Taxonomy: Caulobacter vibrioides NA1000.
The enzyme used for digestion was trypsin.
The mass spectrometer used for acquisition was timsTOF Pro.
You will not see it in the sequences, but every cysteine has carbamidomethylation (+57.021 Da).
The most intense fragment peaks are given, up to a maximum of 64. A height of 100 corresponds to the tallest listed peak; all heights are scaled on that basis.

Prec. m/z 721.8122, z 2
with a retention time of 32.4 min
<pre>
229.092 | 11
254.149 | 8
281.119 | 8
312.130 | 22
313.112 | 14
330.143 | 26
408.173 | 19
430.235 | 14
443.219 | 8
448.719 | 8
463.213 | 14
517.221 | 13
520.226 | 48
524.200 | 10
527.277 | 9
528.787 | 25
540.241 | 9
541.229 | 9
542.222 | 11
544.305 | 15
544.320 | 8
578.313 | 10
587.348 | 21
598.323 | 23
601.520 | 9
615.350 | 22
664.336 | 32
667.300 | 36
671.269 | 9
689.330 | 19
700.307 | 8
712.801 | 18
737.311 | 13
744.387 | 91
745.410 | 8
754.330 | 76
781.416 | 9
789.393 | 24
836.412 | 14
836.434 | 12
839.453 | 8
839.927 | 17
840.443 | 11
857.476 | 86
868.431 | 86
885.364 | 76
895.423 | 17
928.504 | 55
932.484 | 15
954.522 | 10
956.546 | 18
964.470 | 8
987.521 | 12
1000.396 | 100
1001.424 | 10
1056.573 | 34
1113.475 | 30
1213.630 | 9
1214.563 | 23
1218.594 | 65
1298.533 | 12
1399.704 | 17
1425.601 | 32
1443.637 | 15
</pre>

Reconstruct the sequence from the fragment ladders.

Precursor neutral mass is 1441.610 Da (m/z 721.8122, charge state 2+).

y series, reading in from the C-terminus, initial value water plus a proton (19.018):
y? 463.213: +444.195 = an unread stretch
y? 520.226: +57.013 = G
y? 667.300: +147.074 = F
y? 754.330: +87.030 = S
y? 885.364: +131.034 = M
y? 1000.396: +115.032 = D
y? 1113.475: +113.079 = L/I
Interval from the last y ion to the full peptide (MH+): 329.14 = an unread stretch

From a start of one proton (1.007), the b ions read from the N-terminal end:
b2 229.092: +228.085 = a gap, perhaps M + P, or N + N
b3 330.143: +101.051 = T
b4 443.219: +113.076 = L/I

The steps fix [gap 228.085]TLDMSFG[gap 444.195], where a mass stands for residues that they leave open. Leu and Ile weigh the same, so both are written L.

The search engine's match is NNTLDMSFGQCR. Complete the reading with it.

228.085 = NN (calculated 228.086)
444.195 = QC(cam)R (calculated 444.190)
Calculated mass 1441.608 Da; observed 1441.610 Da.

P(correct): 99%
What each peak is: {"y3": 463.213, "y4": 520.226, "y5": 667.300, "y6": 754.330, "y7": 885.364, "y8": 1000.396, "y9": 1113.475, "b2": 229.092, "b3": 330.143, "b4": 443.219, "y6-NH3": 737.311, "b3-H2O": 312.130, "b3-NH3": 313.112, "b5-H2O": 540.241, "b5-NH3": 541.229, "b6-H2O": 671.269, "prec-H2O 2+": 712.801}